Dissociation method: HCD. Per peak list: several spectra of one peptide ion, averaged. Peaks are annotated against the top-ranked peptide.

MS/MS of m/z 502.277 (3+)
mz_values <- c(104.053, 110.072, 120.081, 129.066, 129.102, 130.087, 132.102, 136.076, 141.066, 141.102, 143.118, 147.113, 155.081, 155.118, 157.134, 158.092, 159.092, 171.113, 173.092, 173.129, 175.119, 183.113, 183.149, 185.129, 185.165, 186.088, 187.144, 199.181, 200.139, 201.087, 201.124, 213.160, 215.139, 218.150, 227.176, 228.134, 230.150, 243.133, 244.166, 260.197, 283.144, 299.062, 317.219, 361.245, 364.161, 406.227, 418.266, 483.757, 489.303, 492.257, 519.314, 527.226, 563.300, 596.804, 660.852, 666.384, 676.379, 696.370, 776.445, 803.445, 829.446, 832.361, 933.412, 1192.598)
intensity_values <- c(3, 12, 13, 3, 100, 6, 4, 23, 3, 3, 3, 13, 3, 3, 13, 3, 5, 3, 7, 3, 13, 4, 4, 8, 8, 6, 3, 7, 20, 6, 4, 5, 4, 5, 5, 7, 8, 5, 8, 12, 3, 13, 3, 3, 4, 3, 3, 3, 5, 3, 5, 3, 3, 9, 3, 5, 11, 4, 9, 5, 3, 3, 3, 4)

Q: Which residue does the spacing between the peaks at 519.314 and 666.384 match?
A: Gap of 147.070 observed, consistent with residue mass 147.068 for phenylalanine (F).

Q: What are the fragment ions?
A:
m/z 132.10: y1 +L
m/z 260.20: y2 +K
m/z 361.25: y3 +T
m/z 519.31: y5 +SA
m/z 666.38: y6 +F
m/z 829.45: y7 +Y
m/z 483.76: y8++ +H
m/z 1192.60: y10 +PE
m/z 596.80: y10++
m/z 660.85: y11++ +K
m/z 696.37: y12++ +A
m/z 185.13: b2 +IA
m/z 676.38: b6
m/z 157.13: a2
m/z 364.16: internal-PEH
m/z 492.26: internal-KPEH
m/z 527.23: internal-PEHY
m/z 110.07: Imm-H
m/z 120.08: Imm-F
m/z 136.08: Imm-Y

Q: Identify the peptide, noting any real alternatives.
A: IAKPEHYFSATKL (99%)